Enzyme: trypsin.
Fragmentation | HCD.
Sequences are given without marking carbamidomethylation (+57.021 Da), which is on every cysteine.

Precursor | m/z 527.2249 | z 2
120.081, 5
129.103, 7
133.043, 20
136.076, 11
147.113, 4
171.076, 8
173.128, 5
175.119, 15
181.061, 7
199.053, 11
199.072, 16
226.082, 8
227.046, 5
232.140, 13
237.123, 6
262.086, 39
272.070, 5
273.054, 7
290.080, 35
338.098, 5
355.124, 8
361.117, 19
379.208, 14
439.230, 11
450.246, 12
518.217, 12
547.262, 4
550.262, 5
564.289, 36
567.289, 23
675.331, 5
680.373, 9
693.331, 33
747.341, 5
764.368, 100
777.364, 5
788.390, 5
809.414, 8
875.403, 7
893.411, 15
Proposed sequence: CEAENAFGR [0.99]
Elemental formula: C42H64N14O16S
Precursor error: +0.7 ppm
Neutral mass: 1052.435 Da
Order not fixed by the main ion series: none
Assignments: 175.119 y1, 232.140 y2, 379.208 y3, 450.246 y4, 564.289 y5, 693.331 y6, 764.368 y7, 893.411 y8, 290.080 b2, 361.117 b3, 547.262 y5-NH3, 747.341 y7-NH3, 875.403 y8-H2O, 272.070 b2-H2O, 133.043 a1, 262.086 a2, 518.217 prec-H2O(2+), 120.081 imm F